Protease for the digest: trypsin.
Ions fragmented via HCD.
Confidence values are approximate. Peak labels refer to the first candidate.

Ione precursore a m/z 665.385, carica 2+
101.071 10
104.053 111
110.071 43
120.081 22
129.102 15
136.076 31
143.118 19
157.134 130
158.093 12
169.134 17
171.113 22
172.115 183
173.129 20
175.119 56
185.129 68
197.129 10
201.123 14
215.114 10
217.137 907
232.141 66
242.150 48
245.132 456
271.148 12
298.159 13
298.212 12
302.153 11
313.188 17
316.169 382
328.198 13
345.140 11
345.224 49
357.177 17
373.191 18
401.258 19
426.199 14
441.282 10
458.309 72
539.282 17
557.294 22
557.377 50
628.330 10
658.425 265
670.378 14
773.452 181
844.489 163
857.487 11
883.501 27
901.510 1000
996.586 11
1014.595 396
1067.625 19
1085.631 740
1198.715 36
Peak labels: Imm-M = 104.053 | internal-LG-CO = 143.118 | internal-IA-CO = 157.134 | y1-NH3 = 158.093 | internal-LG = 171.113 | internal-TV-CO = 173.129 | y1 = 175.119 | internal-IA = 185.129 | internal-TV = 201.123 | y2-NH3 = 215.114 | a2 = 217.137 | y2 = 232.141 | internal-ALG = 242.150 | b2 = 245.132 | b3-H2O = 298.159 | internal-IAL = 298.212 | internal-ALGA = 313.188 | b3 = 316.169 | y3-NH3 = 328.198 | internal-GADT = 345.140 | y3 = 345.224 | internal-LGAD = 357.177 | y4-NH3 = 441.282 | y4 = 458.309 | y5 = 557.377 | y6 = 658.425 | y7 = 773.452 | y8 = 844.489 | y9-H2O = 883.501 | y9 = 901.510 | y10-H2O = 996.586 | y10 = 1014.595 | y11-H2O = 1067.625 | y11 = 1085.631 | y12 = 1198.715
Possible identities:
* MIALGADTVLLGR, probability 99%
Elemental formula: C58H104N16O17S; Cleavages seen: 12 of 12; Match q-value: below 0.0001; Observed mass: 1328.755 Da; Stretches of unproven order: none